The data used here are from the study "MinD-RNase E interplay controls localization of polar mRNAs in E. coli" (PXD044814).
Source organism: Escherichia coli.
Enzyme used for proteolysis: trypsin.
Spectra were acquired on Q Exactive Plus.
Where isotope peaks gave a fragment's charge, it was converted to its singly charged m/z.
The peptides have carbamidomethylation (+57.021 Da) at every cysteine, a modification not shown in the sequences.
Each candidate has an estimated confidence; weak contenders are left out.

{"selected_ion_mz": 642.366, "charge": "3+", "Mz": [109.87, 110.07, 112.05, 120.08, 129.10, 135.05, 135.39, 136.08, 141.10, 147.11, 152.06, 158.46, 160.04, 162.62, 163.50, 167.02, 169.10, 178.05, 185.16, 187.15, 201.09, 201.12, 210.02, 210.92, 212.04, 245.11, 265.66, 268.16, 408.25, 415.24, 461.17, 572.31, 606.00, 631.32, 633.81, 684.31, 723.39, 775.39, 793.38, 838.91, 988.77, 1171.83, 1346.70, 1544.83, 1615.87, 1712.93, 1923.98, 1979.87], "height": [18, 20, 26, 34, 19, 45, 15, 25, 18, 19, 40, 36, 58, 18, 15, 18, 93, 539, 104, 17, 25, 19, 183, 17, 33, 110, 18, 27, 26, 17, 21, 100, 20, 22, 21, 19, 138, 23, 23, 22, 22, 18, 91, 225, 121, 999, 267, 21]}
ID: VLPAVVSVRVEGTASQGQK (prob. 0.90)
Explained intensity: 48%; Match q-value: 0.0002; Taxon: Escherichia coli; Measured neutral mass: 1924.076 Da
Identified fragments: {"y1-H2O": 129.10, "int. PA-CO": 141.10, "y1": 147.11, "int. PA": 169.10, "a2": 185.16, "int. PAV": 268.16, "y14^2": 723.39, "y13": 1346.70, "y15": 1544.83, "y16": 1615.87, "y17": 1712.93}